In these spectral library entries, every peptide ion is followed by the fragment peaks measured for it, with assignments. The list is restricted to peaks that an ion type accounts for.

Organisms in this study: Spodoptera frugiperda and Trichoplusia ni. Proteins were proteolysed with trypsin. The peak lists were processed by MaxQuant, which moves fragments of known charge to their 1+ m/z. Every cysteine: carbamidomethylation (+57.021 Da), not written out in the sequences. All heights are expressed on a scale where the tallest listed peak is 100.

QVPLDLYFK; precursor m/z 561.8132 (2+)
120.081;10% [immonium F]
129.102;13% [y1-H2O+]
130.086;10% [y1-NH3+]
136.076;13% [immonium Y]
147.113;17% [y1+]
183.148;27% [internal PL-CO]
200.139;100% [a2+]
201.123;2% [internal LD-CO]
210.124;19% [b2-H2O+]
211.107;5% [b2-NH3+]
211.144;10% [internal PL]
228.134;12% [b2+]
229.118;5% [internal LD]
276.170;3% [y2-H2O+]
277.154;6% [y2-NH3+]
283.144;4% [internal YF-CO]
294.181;27% [y2+]
308.160;2% [b3-NH3+]
311.139;2% [internal YF]
326.171;67% [internal PLD]
342.202;5% [internal LDL]
392.181;9% [internal DLY]
439.255;27% [internal PLDL]
457.244;19% [y3+]
505.265;1% [internal LDLY]
535.287;4% [b5-H2O+]
539.249;2% [internal DLYF]
570.329;13% [y4+]
602.318;12% [internal PLDLY]
648.372;2% [b6-H2O+]
685.355;19% [y5+]
749.385;3% [internal PLDLYF]
798.438;16% [y6+]
811.435;1% [b7-H2O+]
877.478;1% [y7-H2O+]
895.492;48% [y7+]
Estimated confidence: firm, 99%

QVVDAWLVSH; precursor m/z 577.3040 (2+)
110.072;59% [immonium H]
156.077;63% [y1+]
159.092;30% [immonium W]
200.139;100% [a2+]
210.124;15% [b2-H2O+]
225.099;25% [y2-H2O+]
228.135;29% [b2+]
243.110;54% [y2+]
310.176;9% [b3-NH3+]
342.177;17% [y3+]
424.221;9% [b4-H2O+]
425.205;12% [b4-NH3+]
455.262;13% [y4+]
486.233;14% [internal DAWL]
495.256;9% [b5-H2O+]
681.338;11% [b6-H2O+]
794.425;10% [b7-H2O+]
Estimated confidence: firm, 99%

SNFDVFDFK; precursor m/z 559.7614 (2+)
120.081;100% [immonium F]
129.102;40% [y1-H2O+]
130.086;19% [y1-NH3+]
147.113;39% [y1+]
174.087;8% [a2+]
185.056;18% [b2-NH3+]
187.108;10% [internal DV-CO]
202.082;48% [b2+]
215.103;9% [internal DV]
235.107;17% [internal FD-CO]
247.144;4% [internal VF]
263.103;26% [internal FD]
276.171;6% [y2-H2O+]
294.181;63% [y2+]
332.124;8% [b3-NH3+]
362.171;17% [internal FDV]
391.198;3% [y3-H2O+]
409.209;18% [y3+]
447.152;8% [b4-NH3+]
477.198;5% [internal DVFD]
556.277;21% [y4+]
655.346;19% [y5+]
770.372;15% [y6+]
917.440;10% [y7+]
Estimated confidence: firm, 99%

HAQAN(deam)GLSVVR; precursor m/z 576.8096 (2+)
110.072;100% [immonium H]
158.092;3% [y1-NH3+]
175.119;22% [y1+]
181.108;40% [a2+]
191.093;2% [b2-H2O+]
200.103;4% [internal AQ]
209.103;71% [b2+]
240.134;2% [internal GLS-H2O]
257.161;4% [y2-NH3+]
258.144;4% [internal GLS]
274.187;2% [y2+]
319.151;24% [b3-H2O+]
337.161;6% [b3+]
373.255;1% [y3+]
408.198;3% [b4+]
460.287;3% [y4+]
523.226;3% [b5+]
630.393;53% [y6+]
727.409;2% [y7-H2O+]
728.398;4% [y7-NH3+]
745.420;26% [y7+]
762.352;2% [b8-H2O+]
816.457;22% [y8+]
926.506;3% [y9-H2O+]
927.491;9% [y9-NH3+]
944.515;29% [y9+]
1015.552;29% [y10+]
1152.614;12% [p+]
Estimated confidence: firm, 99%

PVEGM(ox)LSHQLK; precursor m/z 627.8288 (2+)
110.072;9% [immonium H]
129.102;21% [y1-H2O+]
130.086;6% [y1-NH3+]
147.113;11% [y1+]
169.134;100% [a2+]
197.128;39% [b2+]
201.123;3% [internal LS]
225.099;2% [internal SH]
229.118;3% [internal VE]
260.197;7% [y2+]
266.125;6% [internal HQ]
316.096;3% [internal EGM(ox)-H2O]
326.171;10% [b3+]
334.106;3% [internal EGM(ox)]
353.156;3% [internal SHQ]
370.245;3% [y3-H2O+]
371.228;5% [y3-NH3+]
383.192;3% [b4+]
388.255;5% [y3+]
525.316;9% [y4+]
612.347;10% [y5+]
725.432;6% [y6+]
803.410;2% [b8-CH4SO+]
808.470;3% [y7-CH4SO+]
839.406;3% [a8+]
865.489;14% [y8-CH4SO+]
867.404;3% [b8+]
929.486;11% [y8+]
931.464;10% [b9-CH4SO+]
967.466;3% [a9+]
994.531;25% [y9-CH4SO+]
995.458;8% [b9+]
1040.518;8% [y9-H2O+]
1058.530;15% [y9+]
1093.601;10% [y10-CH4SO+]
1157.598;4% [y10+]
Estimated confidence: firm, 99%

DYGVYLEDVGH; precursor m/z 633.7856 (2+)
110.072;30% [immonium H]
136.076;44% [immonium Y]
156.077;46% [y1+]
195.088;7% [y2-H2O+]
213.098;47% [y2+]
243.132;4% [internal LE]
249.160;10% [internal YL-CO]
251.103;100% [a2+]
277.153;10% [internal YL]
279.097;51% [b2+]
312.166;18% [y3+]
320.160;7% [internal YGV]
336.119;53% [b3+]
358.159;9% [internal LED]
407.191;5% [a4+]
427.192;10% [y4+]
435.188;4% [b4+]
521.223;7% [internal YLED]
538.226;5% [y5-H2O+]
556.235;10% [y5+]
832.382;14% [y7+]
988.470;4% [y9+]
Estimated confidence: firm, 99%